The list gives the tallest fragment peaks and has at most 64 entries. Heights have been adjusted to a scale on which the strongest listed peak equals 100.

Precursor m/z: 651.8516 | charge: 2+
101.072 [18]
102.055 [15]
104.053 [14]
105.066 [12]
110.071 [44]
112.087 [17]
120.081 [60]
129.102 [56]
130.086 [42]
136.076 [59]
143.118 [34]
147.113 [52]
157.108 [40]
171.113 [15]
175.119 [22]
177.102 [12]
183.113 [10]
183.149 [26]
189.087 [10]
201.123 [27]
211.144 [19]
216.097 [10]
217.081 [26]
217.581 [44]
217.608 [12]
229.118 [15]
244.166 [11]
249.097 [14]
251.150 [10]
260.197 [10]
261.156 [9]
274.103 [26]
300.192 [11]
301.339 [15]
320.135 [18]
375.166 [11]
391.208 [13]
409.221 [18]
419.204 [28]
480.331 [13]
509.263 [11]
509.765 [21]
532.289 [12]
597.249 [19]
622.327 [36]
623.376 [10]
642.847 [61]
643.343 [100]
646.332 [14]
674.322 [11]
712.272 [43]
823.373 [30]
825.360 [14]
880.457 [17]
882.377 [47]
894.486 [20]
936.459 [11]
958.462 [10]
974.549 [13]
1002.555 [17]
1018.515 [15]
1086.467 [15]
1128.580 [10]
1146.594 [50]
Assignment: RPIIPGMEFSR
Confidence: confident
Molecular formula: C58H95N17O15S | Calculated mass: 1301.6914 Da | Error: -2.1 ppm | Backbone bonds with an ion: 5 of 10 | Neutral mass: 1301.689 Da
Peak labels:
immonium E	102.055
immonium M	104.053
immonium R-NH3	112.087
immonium F	120.081
y1-H2O	157.108
y1	175.119
y3-H2O	391.208
y3	409.221
b4	480.331
precursor-H2O(2+)	642.847
precursor-NH3(2+)	643.343
y7	823.373
b8	894.486
y8	936.459
b10	1128.580
y10	1146.594

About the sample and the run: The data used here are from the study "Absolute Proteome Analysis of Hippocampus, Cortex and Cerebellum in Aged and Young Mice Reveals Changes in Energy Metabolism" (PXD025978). The origin of the sample is Mus musculus. Sample details: strain: C57BL/10J; extract: SDS lysate, MED FASP LysC and trypsin digest. Digested with trypsin. Fragmentation by HCD; spectra measured on Q Exactive HF.